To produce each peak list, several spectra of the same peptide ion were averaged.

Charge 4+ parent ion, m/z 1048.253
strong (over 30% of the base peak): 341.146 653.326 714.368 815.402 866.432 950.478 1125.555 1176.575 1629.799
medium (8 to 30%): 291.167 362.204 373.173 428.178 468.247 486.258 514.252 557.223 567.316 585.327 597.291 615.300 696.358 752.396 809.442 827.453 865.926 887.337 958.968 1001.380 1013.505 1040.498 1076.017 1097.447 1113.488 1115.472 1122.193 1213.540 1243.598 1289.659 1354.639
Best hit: GSVELVEIPTNDETNDNIVAYWTPDQLPEPGKEMNFK
Est. probability: 90%
Other possibilities: -
Modifications: none | Formula: C185H281N45O64S | Calculated monoisotopic mass: 4188.9838 Da | Matched intensity: 70% | Bonds covered: 14 of 36 | Protein: Glucans biosynthesis protein G (mdoG, P33136) | Protein positions: 346-382 | Organism: Escherichia coli | Order taken from the database: G1-E4, P9-I18, P24-Q26, P28-E29, P30-K37
Marked peaks: [(341.15, "internal PDQ"), (373.17, "b4"), (428.18, "internal PTND"), (468.25, "b5-18"), (486.26, "b5"), (557.22, "internal PTNDE"), (567.32, "b6-18"), (585.33, "b6"), (696.36, "b7-18"), (714.37, "b7"), (809.44, "b8-18"), (815.40, "y14^2"), (827.45, "b8"), (865.93, "y15^2"), (866.43, "y15^2 iso1"), (950.48, "y8"), (958.97, "y16^2"), (1040.50, "y17^2"), (1076.02, "y18^2"), (1125.56, "y19^2"), (1176.58, "y10"), (1289.66, "y11"), (1629.80, "y14")]

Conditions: Source organism: Escherichia coli. Fragmentation: HCD.